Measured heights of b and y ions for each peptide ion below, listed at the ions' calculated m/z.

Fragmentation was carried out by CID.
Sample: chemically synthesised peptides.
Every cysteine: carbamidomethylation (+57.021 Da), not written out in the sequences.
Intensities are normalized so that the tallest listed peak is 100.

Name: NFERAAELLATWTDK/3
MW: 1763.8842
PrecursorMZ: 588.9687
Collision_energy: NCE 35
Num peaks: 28
262.140 5 y2
345.172 2 b6++
361.179 3 y6++
363.187 8 y3
409.693 7 b7++
417.721 4 y7++
466.235 55 b8++
474.263 5 y8++
522.777 100 b9++
538.785 2 y9++
547.262 1 b4
549.267 22 y4
558.296 56 b10++
574.303 3 y10++
608.820 28 b11++
609.822 6 y11++
650.314 31 y5
689.337 3 b6
701.859 4 b12++
721.352 57 y6
752.383 23 b13++
809.897 6 b14++
818.379 10 b7
825.928 1 y14++
834.436 11 y7
931.463 19 b8
947.520 2 y8
1044.547 2 b9

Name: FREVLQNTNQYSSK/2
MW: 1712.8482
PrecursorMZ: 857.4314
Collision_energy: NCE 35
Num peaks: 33
304.177 13 b2
321.177 35 y3
414.198 1 y7++
433.219 21 b3
484.240 42 y4
494.764 3 b8++
532.288 38 b4
535.249 2 y9++
551.786 9 b9++
591.791 3 y10++
612.299 13 y5
615.815 18 b10++
641.325 4 y11++
645.372 79 b5
697.347 13 b11++
705.847 4 y12++
726.342 34 y6
740.863 5 b12++
773.430 100 b6
783.897 12 y13++
827.389 45 y7
887.473 52 b7
941.432 56 y8
988.521 37 b8
1069.491 32 y9
1102.564 61 b9
1182.575 40 y10
1230.623 89 b10
1281.643 13 y11
1393.686 91 b11
1410.686 18 y12
1480.718 45 b12
1567.750 23 b13

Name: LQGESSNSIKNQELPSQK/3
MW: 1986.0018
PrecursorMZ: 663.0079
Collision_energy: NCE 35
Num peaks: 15
242.150 4 b2
459.256 4 y4
536.293 2 y9++
572.340 2 y5
643.820 1 b12++
701.383 2 y6
708.342 1 b13++
736.889 2 y13++
764.884 2 b14++
780.405 8 y14++
844.926 3 y15++
873.437 100 y16++
920.955 1 b17++
937.466 3 y17++
943.484 1 y8

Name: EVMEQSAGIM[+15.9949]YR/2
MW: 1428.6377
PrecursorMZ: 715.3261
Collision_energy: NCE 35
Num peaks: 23
229.118 3 b2
338.182 17 y2
360.159 3 b3
471.229 15 y8++
485.218 83 y3
489.201 8 b4
535.750 4 y9++
598.302 16 y4
601.271 45 y10++
617.260 14 b5
650.805 3 y11++
655.323 100 y5
704.292 10 b6
726.360 40 y6
775.329 17 b7
813.392 71 y7
832.351 6 b8
941.451 41 y8
945.435 28 b9
1070.494 20 y9
1092.470 9 b10
1201.534 10 y10
1255.533 5 b11

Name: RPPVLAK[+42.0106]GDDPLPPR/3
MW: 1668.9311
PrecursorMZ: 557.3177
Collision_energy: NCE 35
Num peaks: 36
175.119 1 y1
185.116 4 y3++
241.658 2 y4++
254.161 1 b2
272.172 5 y2
290.184 26 y5++
317.705 6 b6++
347.698 5 y6++
351.214 1 b3
369.224 60 y3
402.758 28 b7++
405.211 1 y7++
431.269 9 b8++
433.722 3 y8++
450.282 3 b4
482.309 5 y4
488.782 16 b9++
518.775 8 y9++
546.296 50 b10++
563.366 4 b5
579.361 30 y5
594.822 6 b11++
610.835 3 y11++
634.404 5 b6
651.364 100 b12++
694.388 10 y6
699.891 5 b13++
748.417 2 b14++
804.509 6 b7
809.415 4 y7
861.531 1 b8
866.437 19 y8
976.557 3 b9
1036.542 1 y9
1091.584 10 b10
1301.721 4 b12

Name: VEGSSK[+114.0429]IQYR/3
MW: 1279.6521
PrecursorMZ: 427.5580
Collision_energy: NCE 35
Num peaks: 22
169.595 1 y2++
175.119 4 y1
229.118 19 b2
233.624 5 y3++
286.140 2 b3
290.166 17 y4++
338.182 33 y2
351.674 6 b6++
373.172 2 b4
408.217 69 b7++
411.235 9 y5++
454.751 6 y6++
460.204 2 b5
466.241 84 y3
472.246 16 b8++
498.267 5 y7++
526.778 100 y8++
553.777 3 b9++
579.325 17 y4
591.299 14 y9++
702.342 14 b6
815.426 3 b7

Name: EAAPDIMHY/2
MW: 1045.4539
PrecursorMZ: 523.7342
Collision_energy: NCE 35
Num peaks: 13
182.081 3 y1
201.087 1 b2
272.124 2 b3
319.140 4 y2
388.176 100 y6++
423.694 12 y7++
433.197 2 b8++
450.181 18 y3
563.265 4 y4
678.292 4 y5
775.344 22 y6
846.381 4 y7
865.387 1 b8

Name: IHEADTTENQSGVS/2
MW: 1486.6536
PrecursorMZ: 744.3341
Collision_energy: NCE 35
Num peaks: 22
251.150 1 b2
349.172 2 y4
380.193 1 b3
451.230 2 b4
477.230 2 y5
566.257 5 b5
570.252 3 b10++
591.273 8 y6
613.768 4 b11++
642.279 14 b12++
667.305 5 b6
691.813 100 b13++
720.316 2 y7
768.352 3 b7
821.364 3 y8
897.395 12 b8
922.411 3 y9
1011.438 6 b9
1037.438 2 y10
1139.496 12 b10
1226.528 6 b11
1283.550 4 b12

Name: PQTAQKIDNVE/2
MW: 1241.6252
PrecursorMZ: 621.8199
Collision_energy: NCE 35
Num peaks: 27
226.119 27 b2
247.129 8 y2
327.166 15 b3
327.682 3 b6++
359.193 8 y6++
361.172 7 y3
384.224 2 b7++
398.203 15 b4
441.738 20 b8++
458.740 3 y8++
476.199 17 y4
498.759 17 b9++
509.264 10 y9++
526.262 64 b5
548.293 100 b10++
573.293 19 y10++
589.283 56 y5
654.357 19 b6
717.378 24 y6
767.441 25 b7
845.436 22 y7
882.468 36 b8
916.473 20 y8
996.511 15 b9
1017.521 78 y9
1095.579 7 b10
1145.580 2 y10

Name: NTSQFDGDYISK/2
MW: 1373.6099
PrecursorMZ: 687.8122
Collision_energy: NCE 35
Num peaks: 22
216.098 25 b2
234.145 16 y2
303.130 2 b3
347.229 10 y3
431.188 11 b4
472.722 1 y8++
510.292 25 y4
536.751 4 y9++
578.257 18 b5
580.267 29 y10++
625.319 5 y5
630.791 20 y11++
682.341 5 y6
693.284 4 b6
797.368 60 y7
865.332 9 b8
944.436 100 y8
1028.396 6 b9
1072.495 43 y9
1141.480 22 b10
1159.527 84 y10
1228.512 5 b11

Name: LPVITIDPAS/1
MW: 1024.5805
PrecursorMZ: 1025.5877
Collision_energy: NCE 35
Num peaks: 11
310.213 5 b3
389.167 2 y4
423.297 6 b4
524.344 10 b5
603.298 5 y6
637.428 14 b6
716.383 6 y7
752.455 100 b7
849.508 2 b8
912.504 1 y9
920.545 14 b9

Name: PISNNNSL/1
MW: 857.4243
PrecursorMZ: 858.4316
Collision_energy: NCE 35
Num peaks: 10
298.176 11 b3
333.177 5 y3
412.219 32 b4
447.220 14 y4
526.262 40 b5
561.263 33 y5
640.305 57 b6
648.295 100 y6
727.337 40 b7
761.379 13 y7